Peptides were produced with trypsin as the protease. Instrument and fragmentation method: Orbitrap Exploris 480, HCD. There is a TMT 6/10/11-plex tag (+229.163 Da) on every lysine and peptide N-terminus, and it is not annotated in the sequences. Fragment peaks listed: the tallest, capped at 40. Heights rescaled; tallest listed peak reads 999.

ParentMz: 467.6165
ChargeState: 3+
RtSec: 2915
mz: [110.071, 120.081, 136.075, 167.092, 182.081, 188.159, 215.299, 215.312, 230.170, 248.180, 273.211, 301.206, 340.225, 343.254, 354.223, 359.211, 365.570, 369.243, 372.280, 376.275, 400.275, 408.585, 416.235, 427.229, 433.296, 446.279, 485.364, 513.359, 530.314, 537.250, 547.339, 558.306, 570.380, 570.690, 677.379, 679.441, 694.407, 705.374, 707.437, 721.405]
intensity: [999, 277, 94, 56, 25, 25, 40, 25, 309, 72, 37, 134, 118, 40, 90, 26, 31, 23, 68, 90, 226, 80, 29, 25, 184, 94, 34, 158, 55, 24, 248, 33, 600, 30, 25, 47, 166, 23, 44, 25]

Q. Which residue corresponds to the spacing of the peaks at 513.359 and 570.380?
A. Difference 57.021, in line with glycine (G) (residue mass 57.021).

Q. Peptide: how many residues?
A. 9 amino acid residues.

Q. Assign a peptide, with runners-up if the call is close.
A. AVIGHFNGK, probability 99%

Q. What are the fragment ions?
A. H immonium 110.071, b4 570.380, intact tag 230.170, F immonium 120.081, y3 547.339, b2 400.275, y2 433.296, y4 694.407, b3 513.359, b1 301.206, b5++ 354.223, y1 376.275, a2 372.280, y3-NH3 530.314, a5 679.441, b5 707.437, a1 273.211, a3 485.364, y5++ 416.235, y4-NH3 677.379